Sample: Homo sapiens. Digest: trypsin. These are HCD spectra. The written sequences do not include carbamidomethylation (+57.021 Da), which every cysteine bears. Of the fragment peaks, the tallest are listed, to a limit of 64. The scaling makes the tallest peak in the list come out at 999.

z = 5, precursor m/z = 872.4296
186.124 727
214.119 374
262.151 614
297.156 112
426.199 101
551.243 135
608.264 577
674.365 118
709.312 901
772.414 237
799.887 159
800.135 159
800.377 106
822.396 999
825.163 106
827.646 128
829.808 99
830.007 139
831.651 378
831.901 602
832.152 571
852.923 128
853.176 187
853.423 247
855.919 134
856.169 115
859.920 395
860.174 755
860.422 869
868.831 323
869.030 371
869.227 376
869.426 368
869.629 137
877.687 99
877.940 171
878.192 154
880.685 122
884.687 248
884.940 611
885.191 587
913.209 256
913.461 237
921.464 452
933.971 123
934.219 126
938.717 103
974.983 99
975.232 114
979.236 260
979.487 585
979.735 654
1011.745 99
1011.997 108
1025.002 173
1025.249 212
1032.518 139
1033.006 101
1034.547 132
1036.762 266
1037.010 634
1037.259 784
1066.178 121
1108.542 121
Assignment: NVTEPVKTLEEHSHWVWNVRYNHSHDQLVLTGSSDSR at M+1 (0.65); alternatively NVTEPVKTLEEHSHWVWNVRYN(+0.98)HSHDQLVLTGSSDSR (0.10); alternatively NVTEPVKTLEEHSHWVWN(+0.98)VRYNHSHDQLVLTGSSDSR (0.05); alternatively NVTEPVKTLEEHSHWVWNVRYNHSHDQ(+0.98)LVLTGSSDSR (0.05)
Organism: Homo sapiens
Fragment ions (best match):
ion	m/z
y2 +SR	262.151
y5 +SSD	551.243
y6 +G	608.264
y7 +T	709.312
y8 +L	822.396
y9 +V	921.464
y10 +L	1034.547
b2 +NV	214.119
b17²⁺	1037.010
b3-H2O	297.156
b4-H2O	426.199
a2	186.124
p-NH3⁵⁺	868.831
p-NH3⁵⁺ M+1	869.030
p-NH3⁵⁺ M+2	869.227
p-NH3⁵⁺ M+3	869.426